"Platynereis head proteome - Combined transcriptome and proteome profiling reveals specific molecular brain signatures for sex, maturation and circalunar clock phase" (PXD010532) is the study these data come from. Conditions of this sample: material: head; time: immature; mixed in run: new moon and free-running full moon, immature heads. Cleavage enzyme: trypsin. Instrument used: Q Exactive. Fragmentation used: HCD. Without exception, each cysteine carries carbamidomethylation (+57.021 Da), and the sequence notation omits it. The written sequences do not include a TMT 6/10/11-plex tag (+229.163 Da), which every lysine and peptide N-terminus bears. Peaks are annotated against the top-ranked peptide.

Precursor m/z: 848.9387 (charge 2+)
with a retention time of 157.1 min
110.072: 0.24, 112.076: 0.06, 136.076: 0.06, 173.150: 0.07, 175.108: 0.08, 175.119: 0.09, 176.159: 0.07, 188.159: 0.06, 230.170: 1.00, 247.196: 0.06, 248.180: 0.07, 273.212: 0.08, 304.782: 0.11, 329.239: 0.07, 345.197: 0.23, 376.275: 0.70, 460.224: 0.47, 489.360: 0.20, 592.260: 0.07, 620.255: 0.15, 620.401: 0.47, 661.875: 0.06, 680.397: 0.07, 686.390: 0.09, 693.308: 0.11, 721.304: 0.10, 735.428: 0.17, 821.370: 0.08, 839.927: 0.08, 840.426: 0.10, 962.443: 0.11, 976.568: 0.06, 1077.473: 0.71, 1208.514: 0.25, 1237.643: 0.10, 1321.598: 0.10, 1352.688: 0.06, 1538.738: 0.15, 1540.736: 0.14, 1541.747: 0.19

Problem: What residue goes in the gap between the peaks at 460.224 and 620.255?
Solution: The match is cysteine (C) with carbamidomethylation: gap 160.031, residue mass 160.031.

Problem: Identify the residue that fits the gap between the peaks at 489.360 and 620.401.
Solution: Gap: 131.041 | Match: methionine (M) | Residue mass: 131.040

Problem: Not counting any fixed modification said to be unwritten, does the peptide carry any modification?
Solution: No.

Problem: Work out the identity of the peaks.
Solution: y1 = 376.275, y2 = 489.360, y3 = 620.401, y4 = 735.428, y6 = 976.568, y8 = 1237.643, y9 = 1352.688, b1 = 345.197, b2 = 460.224, b3 = 620.255, b4 = 721.304, b6 = 962.443, b7 = 1077.473, b8 = 1208.514, b9 = 1321.598, a3 = 592.260, a4 = 693.308, parent-H2O++ = 839.927, parent-NH3++ = 840.426, intact tag = 230.170

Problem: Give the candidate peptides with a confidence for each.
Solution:
1) DDCTQLDMIK (99%)

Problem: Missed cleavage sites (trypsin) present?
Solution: It has none.

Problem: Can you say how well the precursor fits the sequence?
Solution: A theoretical m/z of 848.9361 puts the error at +3.0 ppm.

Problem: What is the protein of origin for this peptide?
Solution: Extracellular globin (A0A7T8CLZ9), residues 19 to 28.

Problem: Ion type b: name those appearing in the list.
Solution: b1, b2, b3, b4, b6, b7, b8 and b9.